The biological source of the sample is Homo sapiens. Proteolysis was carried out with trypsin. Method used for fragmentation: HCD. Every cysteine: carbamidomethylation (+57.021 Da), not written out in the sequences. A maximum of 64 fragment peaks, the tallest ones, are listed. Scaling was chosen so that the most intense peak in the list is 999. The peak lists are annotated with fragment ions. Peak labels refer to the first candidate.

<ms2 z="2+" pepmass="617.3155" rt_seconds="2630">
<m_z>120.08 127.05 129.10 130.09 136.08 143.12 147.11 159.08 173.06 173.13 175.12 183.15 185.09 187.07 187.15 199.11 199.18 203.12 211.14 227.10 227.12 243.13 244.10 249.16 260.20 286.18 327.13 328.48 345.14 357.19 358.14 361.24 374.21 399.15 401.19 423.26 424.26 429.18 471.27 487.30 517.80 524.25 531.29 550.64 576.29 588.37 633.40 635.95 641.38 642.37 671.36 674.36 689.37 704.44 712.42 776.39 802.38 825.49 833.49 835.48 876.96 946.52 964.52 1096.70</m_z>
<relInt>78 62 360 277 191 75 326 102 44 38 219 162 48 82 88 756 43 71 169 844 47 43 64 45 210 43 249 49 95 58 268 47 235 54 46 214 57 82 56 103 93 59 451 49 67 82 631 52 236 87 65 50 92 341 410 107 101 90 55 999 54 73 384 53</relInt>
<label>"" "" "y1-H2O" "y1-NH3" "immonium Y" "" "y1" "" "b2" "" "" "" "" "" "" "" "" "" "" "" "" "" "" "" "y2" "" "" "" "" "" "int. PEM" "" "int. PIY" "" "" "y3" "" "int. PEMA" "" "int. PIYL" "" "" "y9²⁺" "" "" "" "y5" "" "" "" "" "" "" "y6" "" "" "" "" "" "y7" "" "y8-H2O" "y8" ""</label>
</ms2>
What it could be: {"GDPEMAPIYLK": "confident"}
PTMs: none
Calculated mass: 1232.6111 Da
Error: +4.3 ppm
Share of listed intensity explained: 48%
Protein's organism: Homo sapiens
Neutral mass: 1232.616 Da
Stretches of unproven order: G1-D2, P7-I8